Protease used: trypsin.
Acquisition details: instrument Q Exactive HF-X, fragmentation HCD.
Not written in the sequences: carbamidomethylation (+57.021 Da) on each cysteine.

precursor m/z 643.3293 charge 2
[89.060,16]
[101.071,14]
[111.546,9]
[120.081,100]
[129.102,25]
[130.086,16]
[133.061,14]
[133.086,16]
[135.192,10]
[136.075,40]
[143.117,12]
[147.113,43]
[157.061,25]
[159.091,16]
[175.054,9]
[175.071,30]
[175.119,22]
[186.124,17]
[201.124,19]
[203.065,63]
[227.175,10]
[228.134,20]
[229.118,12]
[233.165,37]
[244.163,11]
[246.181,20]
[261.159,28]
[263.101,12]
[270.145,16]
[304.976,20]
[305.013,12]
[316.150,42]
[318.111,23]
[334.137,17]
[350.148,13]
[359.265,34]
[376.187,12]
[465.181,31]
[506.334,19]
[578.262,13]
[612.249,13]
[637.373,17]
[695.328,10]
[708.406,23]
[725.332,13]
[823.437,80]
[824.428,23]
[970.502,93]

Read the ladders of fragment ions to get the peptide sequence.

A neutral mass of 1284.644 Da follows from the precursor at m/z 643.3293 with charge 2+.

From the C-terminus, the y series, with water plus one proton (19.018) as its origin:
y1 147.113: +128.095 = K
y2 246.181: +99.068 = V
y3 359.265: +113.084 = L/I
y4 506.334: +147.069 = F
y5 637.373: +131.039 = M
y6 708.406: +71.033 = A
y7 823.437: +115.031 = D
y8 970.502: +147.065 = F
What is left from the last y ion to MH+: 315.15 = unidentified residues

In the b series, reading runs from the N-terminus and begins at a proton (1.007):
b2 203.065: +202.058 = a gap, perhaps A + M, or D + S
b3 316.150: +113.085 = L/I

These steps get as far as [202.058 Da]LFDAMFLVK, leaving the gaps open. Leu and Ile weigh the same, so both are written L.

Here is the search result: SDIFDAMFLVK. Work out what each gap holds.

202.058 = SD (calculated 202.059)
The peptide's calculated mass is 1284.642 Da.

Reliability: 99%
Assignments:
mz,ion
120.081,immonium F
129.102,y1-H2O
130.086,y1-NH3
147.113,y1
175.071,a2
201.124,int(DI-CO)
203.065,b2
229.118,int(DI)
233.165,int(IF-CO)
246.181,y2
261.159,int(IF)
263.101,int(FD)
316.150,b3
318.111,int(DAM)
334.137,int(FDA)
359.265,y3
376.187,int(DIF)
465.181,int(FDAM)
506.334,y4
637.373,y5
708.406,y6
823.437,y7
970.502,y8